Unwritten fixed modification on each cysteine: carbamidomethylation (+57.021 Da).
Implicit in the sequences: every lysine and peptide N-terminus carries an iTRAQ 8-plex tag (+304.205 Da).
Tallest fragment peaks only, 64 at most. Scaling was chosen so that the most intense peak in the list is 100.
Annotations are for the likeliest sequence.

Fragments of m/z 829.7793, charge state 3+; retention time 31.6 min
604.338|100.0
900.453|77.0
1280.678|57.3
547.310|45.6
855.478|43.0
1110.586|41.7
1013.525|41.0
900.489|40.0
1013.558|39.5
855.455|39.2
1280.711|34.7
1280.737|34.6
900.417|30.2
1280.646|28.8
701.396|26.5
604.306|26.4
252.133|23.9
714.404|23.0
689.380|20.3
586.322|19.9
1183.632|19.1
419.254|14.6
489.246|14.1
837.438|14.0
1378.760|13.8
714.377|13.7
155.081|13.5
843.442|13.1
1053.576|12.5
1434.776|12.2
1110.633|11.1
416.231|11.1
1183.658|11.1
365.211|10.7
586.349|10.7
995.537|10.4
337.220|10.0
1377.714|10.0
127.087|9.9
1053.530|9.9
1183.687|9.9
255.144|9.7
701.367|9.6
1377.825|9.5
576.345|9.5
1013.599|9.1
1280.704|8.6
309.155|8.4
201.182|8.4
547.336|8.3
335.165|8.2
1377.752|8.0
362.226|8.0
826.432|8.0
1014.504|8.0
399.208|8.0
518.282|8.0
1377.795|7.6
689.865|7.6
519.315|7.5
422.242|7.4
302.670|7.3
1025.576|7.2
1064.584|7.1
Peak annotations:
416.23  y4
586.32  y6
714.38  y7
843.44  y8
900.45  y9
1013.53  y10
1183.63  y12
1280.70  y13
1377.75  y14
689.38  y14^2+
1434.78  y15
419.25  b2
547.31  b3
604.34  b4
701.40  b5
855.46  b7
1053.58  b9
1110.59  b10
255.14  y2-NH3
995.54  y10-H2O
837.44  b7-H2O
519.32  a3
576.35  a4
1025.58  a9
127.09  GP-CO internal
155.08  GP internal
252.13  GPP internal
309.16  GPPG internal
Putative peptide: GGQGPPGPTGPPGLIGEQGISGPR (very strong)
Modifications: only the fixed ones; Chemical formula: C101[13C]7H175N32[15N]O34; Precursor mass error: -1.0 ppm; Share of listed intensity explained: 52%; Bonds covered: 15 of 23; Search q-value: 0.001; Protein match: Collagen type VI alpha 3 chain (COL6A3, A0ABI7X184); Protein's organism: Felis catus; Measured neutral mass: 2486.316 Da

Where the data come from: The sample was prepared from Felis catus. Tissue lysed in urea/thiourea, trypsin digestion, 8-plex iTRAQ labelling, SCX into 20 fractions, nanoLC on C18, TripleTOF 5600 data-dependent acquisition. The sample: time: 7 days post-infection. Digestion was done with trypsin. MS used: TripleTOF 5600.